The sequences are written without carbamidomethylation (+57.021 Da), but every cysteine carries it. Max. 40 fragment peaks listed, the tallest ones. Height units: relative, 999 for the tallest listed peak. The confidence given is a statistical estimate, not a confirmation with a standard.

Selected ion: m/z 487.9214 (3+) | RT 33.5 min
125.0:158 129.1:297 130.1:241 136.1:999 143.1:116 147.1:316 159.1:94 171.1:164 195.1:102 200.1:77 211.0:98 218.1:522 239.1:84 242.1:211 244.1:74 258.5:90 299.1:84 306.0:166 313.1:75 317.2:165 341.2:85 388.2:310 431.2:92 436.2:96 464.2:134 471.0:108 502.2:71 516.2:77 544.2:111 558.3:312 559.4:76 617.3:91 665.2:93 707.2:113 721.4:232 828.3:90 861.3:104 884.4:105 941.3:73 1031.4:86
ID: NPQTHYYAVAVAK (confidence 99%)
Modifications: none
Mass error: +0.8 ppm
Cleavages seen: 9 of 12
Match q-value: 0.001
Observed mass: 1460.742 Da
Order not fixed by the main ion series: N1-T4
Ion assignments: 147.1 is y1, 218.1 is y2, 317.2 is y3, 159.1 is y3^2, 388.2 is y4, 244.1 is y5^2, 558.3 is y6, 721.4 is y7, 884.4 is y8, 341.2 is y9^3, 129.1 is y1-H2O, 200.1 is y2-H2O, 299.1 is y3-H2O, 502.2 is y9-H2O^2, 195.1 is b2-NH3, 617.3 is y11-NH3^2 or y11-H2O^2, 136.1 is imm. Y, 559.4 is y6 iso1

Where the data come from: Proteins were cut into peptides with trypsin. MS/MS fragmentation: HCD. Fragment masses are of low resolution, good to about 0.5 m/z.